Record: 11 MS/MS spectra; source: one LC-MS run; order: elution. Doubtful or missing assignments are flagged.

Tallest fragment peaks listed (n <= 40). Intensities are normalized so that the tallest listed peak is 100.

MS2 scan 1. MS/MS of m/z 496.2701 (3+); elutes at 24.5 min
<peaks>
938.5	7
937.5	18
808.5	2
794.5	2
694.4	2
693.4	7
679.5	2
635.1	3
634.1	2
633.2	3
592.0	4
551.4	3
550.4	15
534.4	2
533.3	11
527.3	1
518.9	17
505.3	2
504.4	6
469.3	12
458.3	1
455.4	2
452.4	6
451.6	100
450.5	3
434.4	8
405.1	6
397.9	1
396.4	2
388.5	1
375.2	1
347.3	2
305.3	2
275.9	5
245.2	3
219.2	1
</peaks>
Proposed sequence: [+304.2054]-EVC[+57.0215]DEVK[+304.2054], 98%
Fragment ions:
275.9 → y2++
451.6 → y1
452.4 → y1 iso1
518.9 → b6++
533.3 → b2
534.4 → b2 iso1
550.4 → y2
551.4 → y2 iso1
693.4 → b3
694.4 → b3 iso1
794.5 → y4
808.5 → b4
937.5 → b5
938.5 → b5 iso1

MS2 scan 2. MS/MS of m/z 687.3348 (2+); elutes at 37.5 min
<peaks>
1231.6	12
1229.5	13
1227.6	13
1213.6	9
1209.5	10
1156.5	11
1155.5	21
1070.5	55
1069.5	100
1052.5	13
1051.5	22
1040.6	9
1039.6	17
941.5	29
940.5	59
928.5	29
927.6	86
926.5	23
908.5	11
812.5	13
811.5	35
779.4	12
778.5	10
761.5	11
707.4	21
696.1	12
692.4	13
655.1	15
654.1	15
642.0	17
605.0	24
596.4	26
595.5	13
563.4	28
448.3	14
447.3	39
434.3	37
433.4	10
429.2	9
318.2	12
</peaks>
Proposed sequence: [+304.2054]-EEESFIC[+57.0215]R, 99%
Fragment ions:
318.2 → y2-NH3
434.3 → b1
448.3 → y3
563.4 → b2
595.5 → y4
692.4 → b3
761.5 → b4-H2O
779.4 → b4
811.5 → y6
812.5 → y6 iso1
908.5 → b5-H2O
926.5 → b5
940.5 → y7
941.5 → y7 iso1
1039.6 → b6
1040.6 → b6 iso1

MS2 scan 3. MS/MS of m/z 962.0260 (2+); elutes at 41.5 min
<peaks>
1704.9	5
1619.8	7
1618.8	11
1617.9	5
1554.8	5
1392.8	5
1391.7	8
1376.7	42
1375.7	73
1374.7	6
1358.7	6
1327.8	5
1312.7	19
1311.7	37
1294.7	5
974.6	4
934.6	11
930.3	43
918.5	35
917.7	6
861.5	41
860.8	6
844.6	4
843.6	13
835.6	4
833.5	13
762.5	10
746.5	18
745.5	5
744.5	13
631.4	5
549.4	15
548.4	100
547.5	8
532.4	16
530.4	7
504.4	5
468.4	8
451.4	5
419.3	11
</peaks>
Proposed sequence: [+304.2054]-NLPDVVM[+15.9949]NGDPK[+304.2054], 99%
Fragment ions:
419.3 → b1
451.4 → y1
504.4 → a2
530.4 → y2-H2O
532.4 → b2
548.4 → y2
549.4 → y2 iso1
744.5 → b4
745.5 → b4 iso1
843.6 → b5
844.6 → b5 iso1
1294.7 → y9
1358.7 → b10-NH3
1374.7 → y10-NH3
1375.7 → b10
1376.7 → b10 iso1
1391.7 → y10
1392.8 → y10 iso1

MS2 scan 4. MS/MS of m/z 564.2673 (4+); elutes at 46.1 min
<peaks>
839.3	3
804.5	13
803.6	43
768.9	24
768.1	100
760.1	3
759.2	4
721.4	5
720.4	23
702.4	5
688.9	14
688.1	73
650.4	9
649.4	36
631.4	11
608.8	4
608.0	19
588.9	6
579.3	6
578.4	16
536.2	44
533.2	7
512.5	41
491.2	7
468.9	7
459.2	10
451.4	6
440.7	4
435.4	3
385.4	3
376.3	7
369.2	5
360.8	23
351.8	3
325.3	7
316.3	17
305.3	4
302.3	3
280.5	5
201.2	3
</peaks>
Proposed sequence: [+304.2054]-ADSAAC[+57.0215]C[+57.0215]DYSLHVDIPR, 99%
Fragment ions:
360.8 → b5++
376.3 → b1
385.4 → y3
459.2 → y11+++
468.9 → y8++
491.2 → b2
512.5 → y12+++
536.2 → y13+++
578.4 → b3 or b8++
608.0 → y10++
631.4 → b4-H2O
649.4 → b4
650.4 → b4 iso1
688.1 → y11++
702.4 → b5-H2O
720.4 → b5
721.4 → b5 iso1
768.1 → y12++
803.6 → y13++

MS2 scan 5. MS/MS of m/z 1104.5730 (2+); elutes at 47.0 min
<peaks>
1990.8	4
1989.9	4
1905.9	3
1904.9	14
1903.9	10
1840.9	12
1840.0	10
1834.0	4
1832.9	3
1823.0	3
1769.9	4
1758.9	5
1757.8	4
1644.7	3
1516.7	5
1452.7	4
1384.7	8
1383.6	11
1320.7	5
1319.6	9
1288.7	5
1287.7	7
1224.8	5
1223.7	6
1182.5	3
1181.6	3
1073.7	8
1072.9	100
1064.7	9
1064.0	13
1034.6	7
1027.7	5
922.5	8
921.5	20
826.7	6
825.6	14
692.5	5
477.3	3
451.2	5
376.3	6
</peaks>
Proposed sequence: [+304.2054]-ATSQGGDLM[+15.9949]SDLFNK[+304.2054], 99%
Fragment ions:
376.3 → b1
451.2 → y1
477.3 → b2
692.5 → b4
825.6 → y4
826.7 → y4 iso1
921.5 → b7
1027.7 → y6
1034.6 → b8
1181.6 → b9
1287.7 → y8
1288.7 → y8 iso1
1383.6 → b11
1384.7 → b11 iso1
1516.7 → y11
1644.7 → y12
1757.8 → b14
1832.9 → y14
1834.0 → y14 iso1

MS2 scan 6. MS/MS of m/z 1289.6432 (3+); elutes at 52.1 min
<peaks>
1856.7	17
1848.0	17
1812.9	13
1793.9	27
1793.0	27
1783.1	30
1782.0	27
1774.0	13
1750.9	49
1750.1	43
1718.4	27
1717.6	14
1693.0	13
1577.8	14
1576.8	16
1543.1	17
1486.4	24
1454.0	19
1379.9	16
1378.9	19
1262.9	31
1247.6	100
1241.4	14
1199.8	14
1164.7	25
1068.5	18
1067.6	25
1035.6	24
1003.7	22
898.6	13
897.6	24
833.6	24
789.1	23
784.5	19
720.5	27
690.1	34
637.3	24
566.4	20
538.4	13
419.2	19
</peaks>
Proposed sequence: [+304.2054]-NFAM[+15.9949]IGLGC[+57.0215]GEGGEVVVTDM[+15.9949]DTIEK[+304.2054]SNLNR, 60% or [+304.2054]-NFAM[+15.9949]IGLGC[+57.0215]GEGGEITVTDMDTIEK[+304.2054]SNLNR, 30%
Fragment ions (best match):
419.2 → b1
538.4 → a2
566.4 → b2
637.3 → b3
690.1 → y9++
784.5 → b4
897.6 → b5
898.6 → b5 iso1
1035.6 → y6
1067.6 → b7
1068.5 → b7 iso1
1164.7 → y7
1378.9 → y9
1379.9 → y9 iso1
1812.9 → b15

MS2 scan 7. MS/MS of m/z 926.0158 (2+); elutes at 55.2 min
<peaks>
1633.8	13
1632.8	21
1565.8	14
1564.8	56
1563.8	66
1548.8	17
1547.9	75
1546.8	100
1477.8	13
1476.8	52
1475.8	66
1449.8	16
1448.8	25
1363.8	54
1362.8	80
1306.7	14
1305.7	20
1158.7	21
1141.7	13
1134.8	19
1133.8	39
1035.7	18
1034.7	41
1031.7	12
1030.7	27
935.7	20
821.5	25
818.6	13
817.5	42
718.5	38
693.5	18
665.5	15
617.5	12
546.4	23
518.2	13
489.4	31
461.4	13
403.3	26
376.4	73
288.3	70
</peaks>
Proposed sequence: [+304.2054]-ALGFQNVVTVDDLR, 99%
Fragment ions:
288.3 → y2
376.4 → b1
403.3 → y3
461.4 → a2
489.4 → b2
518.2 → y4
546.4 → b3
617.5 → y5
665.5 → a4
693.5 → b4
718.5 → y6
817.5 → y7
818.6 → y7 iso1
821.5 → b5
935.7 → b6
1030.7 → y9
1031.7 → y9 iso1
1034.7 → b7
1035.7 → b7 iso1
1133.8 → b8
1134.8 → b8 iso1
1141.7 → y10-NH3
1158.7 → y10
1305.7 → y11
1306.7 → y11 iso1
1362.8 → y12
1363.8 → y12 iso1
1448.8 → b11
1449.8 → b11 iso1
1475.8 → y13
1476.8 → y13 iso1
1563.8 → b12
1564.8 → b12 iso1

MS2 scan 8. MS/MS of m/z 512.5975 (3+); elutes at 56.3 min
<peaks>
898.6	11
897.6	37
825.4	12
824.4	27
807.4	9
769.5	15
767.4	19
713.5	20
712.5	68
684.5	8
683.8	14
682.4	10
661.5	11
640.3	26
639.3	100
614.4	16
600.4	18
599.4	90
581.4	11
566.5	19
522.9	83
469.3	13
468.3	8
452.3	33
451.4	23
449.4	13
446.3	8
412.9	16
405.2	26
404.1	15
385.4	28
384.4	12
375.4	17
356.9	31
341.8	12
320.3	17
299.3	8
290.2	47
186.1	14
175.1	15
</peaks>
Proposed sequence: [+304.2054]-FFLGQFSDDR, 99%
Fragment ions:
175.1 → y1
290.2 → y2
320.3 → y5++
356.9 → b3++
375.4 → y6-H2O++
384.4 → y6++
385.4 → b4++
405.2 → y3
412.9 → y7++
449.4 → b5++
452.3 → b1
469.3 → y8++
522.9 → b6++
566.5 → b7++
581.4 → b2-H2O
599.4 → b2
600.4 → b2 iso1
639.3 → y5
640.3 → y5 iso1
684.5 → a3
712.5 → b3
713.5 → b3 iso1
767.4 → y6
769.5 → b4
807.4 → y7-NH3
824.4 → y7
825.4 → y7 iso1
897.6 → b5
898.6 → b5 iso1

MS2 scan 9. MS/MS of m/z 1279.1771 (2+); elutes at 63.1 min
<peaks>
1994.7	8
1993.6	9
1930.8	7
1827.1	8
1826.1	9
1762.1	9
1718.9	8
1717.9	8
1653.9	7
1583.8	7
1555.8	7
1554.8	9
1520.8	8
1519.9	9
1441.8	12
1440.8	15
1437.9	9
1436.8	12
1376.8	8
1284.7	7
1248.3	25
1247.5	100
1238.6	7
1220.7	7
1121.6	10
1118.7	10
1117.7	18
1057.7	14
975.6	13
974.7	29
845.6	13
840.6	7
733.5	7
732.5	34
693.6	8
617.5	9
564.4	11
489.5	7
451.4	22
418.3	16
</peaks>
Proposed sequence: [+304.2054]-IAQDLEM[+15.9949]YGVNYFEIK[+304.2054], 99%
Fragment ions:
418.3 → b1
451.4 → y1
489.5 → b2
564.4 → y2
617.5 → b3
693.6 → y3
732.5 → b4
733.5 → b4 iso1
840.6 → y4
845.6 → b5
974.7 → b6
975.6 → b6 iso1
1117.7 → y6
1118.7 → y6 iso1
1121.6 → b7
1284.7 → b8
1436.8 → y9
1437.9 → y9 iso1
1440.8 → b10
1441.8 → b10 iso1
1554.8 → b11
1555.8 → b11 iso1
1583.8 → y10
1717.9 → b12
1718.9 → b12 iso1
1826.1 → y12
1827.1 → y12 iso1

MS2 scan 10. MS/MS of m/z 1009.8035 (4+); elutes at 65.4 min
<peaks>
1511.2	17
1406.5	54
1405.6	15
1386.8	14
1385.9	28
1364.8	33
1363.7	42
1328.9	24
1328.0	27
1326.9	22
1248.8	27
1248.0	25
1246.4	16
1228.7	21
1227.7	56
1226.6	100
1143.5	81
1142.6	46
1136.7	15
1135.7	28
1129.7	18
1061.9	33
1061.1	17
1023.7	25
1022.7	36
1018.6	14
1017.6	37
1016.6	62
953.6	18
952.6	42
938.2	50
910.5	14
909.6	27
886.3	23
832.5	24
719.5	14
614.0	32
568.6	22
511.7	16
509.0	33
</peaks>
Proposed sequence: [+304.2054]-SIFGEALLIDPLDK[+304.2054]YPLSAGTPLPSPQDLM[+15.9949]GR, 90%
Fragment ions:
509.0 → y9++
568.6 → b8++
614.0 → y11++
832.5 → y7
909.6 → b6
910.5 → b6 iso1
1016.6 → y9
1017.6 → y9 iso1
1022.7 → b7
1023.7 → b7 iso1
1061.1 → b14++ or y27-H2O+++
1129.7 → y10
1135.7 → b8
1136.7 → b8 iso1
1142.6 → b15++
1226.6 → y11
1227.7 → y11 iso1
1248.0 → b17++
1248.8 → b9
1326.9 → b19++
1363.7 → b10
1364.8 → b10 iso1
1385.9 → y23-H2O++
1511.2 → b23++

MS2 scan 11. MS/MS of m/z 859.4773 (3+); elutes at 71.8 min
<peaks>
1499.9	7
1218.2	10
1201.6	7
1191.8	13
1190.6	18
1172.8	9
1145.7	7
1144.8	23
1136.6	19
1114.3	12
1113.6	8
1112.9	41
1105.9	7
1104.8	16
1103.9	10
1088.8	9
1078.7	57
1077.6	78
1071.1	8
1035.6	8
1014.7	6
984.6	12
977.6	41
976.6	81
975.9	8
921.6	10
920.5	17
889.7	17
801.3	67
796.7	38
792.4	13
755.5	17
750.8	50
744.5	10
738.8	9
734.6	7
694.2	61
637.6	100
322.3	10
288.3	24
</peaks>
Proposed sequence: [+304.2054]-VGC[+57.0215]LQLINALITPAEELDFR, 90%
Fragment ions:
322.3 → y2
637.6 → b9++
694.2 → b10++
734.6 → b4
750.8 → b11++
801.3 → b12++ or y14++
975.9 → b6
976.6 → y8
977.6 → y8 iso1
1071.1 → b17++
1077.6 → y9
1078.7 → y9 iso1
1088.8 → b7
1190.6 → y10
1191.8 → y10 iso1
1201.6 → b19++
1499.9 → b11

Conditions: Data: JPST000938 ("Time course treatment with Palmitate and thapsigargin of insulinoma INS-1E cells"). Species: Rattus rattus. Conditions of this sample: material: INS-1E insulinoma cells; strain: INS-1E. Digestion enzyme: trypsin. MS instrument: LTQ Orbitrap Velos | fragmentation: CID. Expect fragment mass errors of up to 0.5 m/z.